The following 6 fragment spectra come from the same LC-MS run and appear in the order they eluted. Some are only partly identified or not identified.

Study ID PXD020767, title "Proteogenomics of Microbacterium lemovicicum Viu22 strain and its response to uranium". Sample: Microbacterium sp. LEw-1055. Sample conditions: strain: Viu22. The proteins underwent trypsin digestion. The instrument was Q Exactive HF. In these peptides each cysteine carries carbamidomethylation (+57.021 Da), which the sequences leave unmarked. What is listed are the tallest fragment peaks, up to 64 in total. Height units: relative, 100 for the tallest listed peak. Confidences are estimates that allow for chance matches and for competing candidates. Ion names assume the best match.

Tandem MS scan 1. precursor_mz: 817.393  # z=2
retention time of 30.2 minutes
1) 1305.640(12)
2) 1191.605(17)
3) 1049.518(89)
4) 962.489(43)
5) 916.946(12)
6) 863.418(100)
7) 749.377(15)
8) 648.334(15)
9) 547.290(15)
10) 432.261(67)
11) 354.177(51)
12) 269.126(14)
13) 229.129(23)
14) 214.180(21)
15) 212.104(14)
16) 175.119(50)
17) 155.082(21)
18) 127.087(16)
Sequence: unassigned
Measured neutral mass: 1632.771 Da

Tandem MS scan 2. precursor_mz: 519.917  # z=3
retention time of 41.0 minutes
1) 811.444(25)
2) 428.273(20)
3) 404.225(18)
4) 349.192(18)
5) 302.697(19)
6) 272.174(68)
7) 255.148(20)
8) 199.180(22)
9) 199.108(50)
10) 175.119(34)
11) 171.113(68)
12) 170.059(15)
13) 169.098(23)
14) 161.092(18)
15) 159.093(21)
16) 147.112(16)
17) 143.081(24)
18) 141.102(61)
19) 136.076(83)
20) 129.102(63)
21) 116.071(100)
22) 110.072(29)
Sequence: unidentified
Measured neutral mass: 1556.729 Da

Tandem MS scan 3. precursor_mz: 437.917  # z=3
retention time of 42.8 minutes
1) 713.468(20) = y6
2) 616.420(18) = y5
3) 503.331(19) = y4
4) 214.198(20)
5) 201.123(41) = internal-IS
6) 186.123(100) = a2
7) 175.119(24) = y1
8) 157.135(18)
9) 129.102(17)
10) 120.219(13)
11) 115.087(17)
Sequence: NVAAGADPISLKR
P(correct): 90%
Modifications: none | Cleavages seen: 4 of 12 | Measured neutral mass: 1310.729 Da | Order not shown by the fragments: N1-D7, S10-K12

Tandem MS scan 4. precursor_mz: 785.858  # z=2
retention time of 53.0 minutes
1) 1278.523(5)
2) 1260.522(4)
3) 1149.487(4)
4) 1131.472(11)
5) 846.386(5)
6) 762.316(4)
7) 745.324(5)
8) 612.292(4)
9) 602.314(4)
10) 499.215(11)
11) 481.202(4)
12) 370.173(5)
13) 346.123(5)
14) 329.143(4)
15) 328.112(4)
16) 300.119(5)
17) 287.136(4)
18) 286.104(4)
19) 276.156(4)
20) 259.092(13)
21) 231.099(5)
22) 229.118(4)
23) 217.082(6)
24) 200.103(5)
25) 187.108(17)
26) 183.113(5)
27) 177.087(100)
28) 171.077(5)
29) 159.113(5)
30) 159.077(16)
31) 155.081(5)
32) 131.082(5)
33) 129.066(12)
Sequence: not identified
Measured neutral mass: 1569.701 Da

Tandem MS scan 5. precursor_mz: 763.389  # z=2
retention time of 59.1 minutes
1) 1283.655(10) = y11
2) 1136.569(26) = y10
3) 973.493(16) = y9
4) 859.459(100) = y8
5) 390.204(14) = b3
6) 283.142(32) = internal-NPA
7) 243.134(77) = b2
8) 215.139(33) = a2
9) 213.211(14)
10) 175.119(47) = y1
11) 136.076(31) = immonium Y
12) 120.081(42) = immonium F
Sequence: LEFYNPASSVKDR
P(correct): 90%
Modifications: none | Cleavages seen: 5 of 12 | Measured neutral mass: 1524.763 Da | Order not shown by the fragments: L1-E2, P6-D12

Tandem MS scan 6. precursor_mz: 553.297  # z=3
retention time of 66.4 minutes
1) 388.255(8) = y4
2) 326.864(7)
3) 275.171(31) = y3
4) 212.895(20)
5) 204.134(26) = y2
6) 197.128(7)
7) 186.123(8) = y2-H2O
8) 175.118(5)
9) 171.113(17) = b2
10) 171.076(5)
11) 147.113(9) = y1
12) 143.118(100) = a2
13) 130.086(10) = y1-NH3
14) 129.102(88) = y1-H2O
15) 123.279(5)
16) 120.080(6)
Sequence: GLDDKIKNAAEDIAGK
P(correct): 90%
Modifications: none | Cleavages seen: 5 of 15 | Measured neutral mass: 1656.869 Da | Order not shown by the fragments: G1-L2, D3-D12